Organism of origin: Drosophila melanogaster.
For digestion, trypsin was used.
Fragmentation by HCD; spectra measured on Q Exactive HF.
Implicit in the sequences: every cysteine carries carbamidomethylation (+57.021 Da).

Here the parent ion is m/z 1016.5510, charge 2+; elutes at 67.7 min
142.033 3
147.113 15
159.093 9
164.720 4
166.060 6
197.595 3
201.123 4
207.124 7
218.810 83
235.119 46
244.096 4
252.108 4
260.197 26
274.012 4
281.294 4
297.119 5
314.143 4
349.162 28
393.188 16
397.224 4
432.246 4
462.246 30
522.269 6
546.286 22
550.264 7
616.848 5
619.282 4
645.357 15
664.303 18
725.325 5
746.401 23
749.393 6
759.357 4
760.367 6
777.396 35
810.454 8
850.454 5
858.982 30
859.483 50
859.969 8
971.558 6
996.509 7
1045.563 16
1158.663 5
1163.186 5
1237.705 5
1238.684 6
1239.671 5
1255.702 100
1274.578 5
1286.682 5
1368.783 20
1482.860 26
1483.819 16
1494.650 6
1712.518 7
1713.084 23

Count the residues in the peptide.
18 amino acid residues.

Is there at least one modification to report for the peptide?
Nope.

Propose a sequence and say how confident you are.
VTDPHNLPLWLTVNGDLK (99%)

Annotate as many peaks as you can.
147.113 (y1), 159.093 (imm W), 201.123 (b2), 207.124 (PH-CO internal), 235.119 (PH internal), 252.108 (HN internal), 260.197 (y2), 349.162 (PHN internal), 397.224 (PLW internal), 432.246 (y4), 462.246 (PHNL internal), 522.269 (a5), 546.286 (y5), 550.264 (b5), 645.357 (y6), 664.303 (b6), 746.401 (y7), 749.393 (a7), 760.367 (b7-NH3), 777.396 (b7), 810.454 (y14++), 850.454 (y15-NH3++), 858.982 (y15++), 859.483 (y8), 1045.563 (y9), 1158.663 (y10), 1237.705 (y11-H2O), 1238.684 (y11-NH3), 1255.702 (y11), 1286.682 (b11), 1368.783 (y12)